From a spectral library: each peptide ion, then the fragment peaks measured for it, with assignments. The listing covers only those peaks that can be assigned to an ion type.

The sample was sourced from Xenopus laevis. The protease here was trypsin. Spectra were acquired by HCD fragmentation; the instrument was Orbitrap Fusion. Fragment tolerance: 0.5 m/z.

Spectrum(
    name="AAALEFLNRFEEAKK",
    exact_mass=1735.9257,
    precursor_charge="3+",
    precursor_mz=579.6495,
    moz=np.array([129.05, 142.99, 147.05, 214.06, 275.17, 346.15, 511.27, 567.90, 641.46, 696.56, 705.89, 762.45, 797.97, 833.48, 1021.42]),
    relInt=np.array([782, 653, 283, 330, 132, 134, 114, 184, 475, 134, 964, 656, 999, 226, 73]),
    ion=["y(1)-H2O", "b(2)", "y(1)", "b(3)", "y(2)", "y(3)", "y(8) 2+", "y(9) 2+", "y(10) 2+", "b(12) 2+", "y(11) 2+", "y(12) 2+", "y(13) 2+", "y(14) 2+", "y(8)"]
)
Conf.: secure, 99%

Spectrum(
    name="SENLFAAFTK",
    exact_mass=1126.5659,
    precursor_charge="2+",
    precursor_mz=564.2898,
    moz=np.array([129.03, 147.10, 189.01, 217.06, 260.17, 331.12, 466.21, 537.20, 684.18, 911.40]),
    relInt=np.array([999, 484, 461, 471, 301, 333, 185, 276, 391, 169]),
    ion=["y(1)-H2O", "y(1)", "a(2)", "b(2)", "y(5)-H2O 2+", "b(3)", "y(4)", "y(5)", "y(6)", "y(8)"]
)
Conf.: secure, 99%